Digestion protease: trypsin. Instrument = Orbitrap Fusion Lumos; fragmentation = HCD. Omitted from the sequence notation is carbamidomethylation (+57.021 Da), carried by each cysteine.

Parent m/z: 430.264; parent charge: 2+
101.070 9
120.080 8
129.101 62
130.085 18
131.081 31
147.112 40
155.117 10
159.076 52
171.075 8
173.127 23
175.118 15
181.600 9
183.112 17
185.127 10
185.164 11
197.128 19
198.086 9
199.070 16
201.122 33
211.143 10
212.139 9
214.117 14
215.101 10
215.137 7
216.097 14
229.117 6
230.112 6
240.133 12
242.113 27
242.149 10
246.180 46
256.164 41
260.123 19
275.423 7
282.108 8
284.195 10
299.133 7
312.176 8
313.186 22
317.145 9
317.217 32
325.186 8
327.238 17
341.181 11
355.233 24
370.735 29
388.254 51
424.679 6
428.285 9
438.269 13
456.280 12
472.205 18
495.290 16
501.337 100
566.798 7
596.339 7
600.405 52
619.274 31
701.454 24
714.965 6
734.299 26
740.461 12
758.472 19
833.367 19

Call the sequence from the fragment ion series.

With a charge of 2+, the precursor at m/z 430.264 amounts to 858.513 Da as a neutral molecule.

The y-ion series, read from the C-terminus, with a start of 19.018 (water plus a proton):
y1 147.112: +128.094 = K
y2 246.180: +99.068 = V
y3 317.217: +71.037 = A
y4 388.254: +71.037 = A
y5 501.337: +113.083 = L/I
y6 600.405: +99.068 = V
y7 701.454: +101.049 = T
y8 758.472: +57.018 = G
Last y ion to whole peptide (MH+): 101.05 = T

b-ion series, N-terminus onward, starting at 1.007 (a proton):
b2 159.076: +158.069 = a gap consistent with A + S, or G + T
b3 260.123: +101.047 = T

Spectrum assigned to TGTVLAAVK (calc. 858.517 Da). Note that the steps do not separate L from I.

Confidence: confident
Fragment assignments:
y5 501.337
y1-H2O 129.101
b2 159.076
y6 600.405
y4 388.254
y2 246.180
internal LAA 256.164
y1 147.112
internal TV 201.122
y3 317.217
a2 131.081
y8-H2O^2 370.735
b3-H2O 242.113
y7 701.454
internal VLAA 355.233
internal TV-CO 173.127
y8 758.472
b3 260.123
y1-NH3 130.085
internal TV-H2O 183.112
y8-H2O 740.461
b4-H2O 341.181
internal VLA 284.195
internal AAV 242.149
internal LA 185.127
b7-H2O 596.339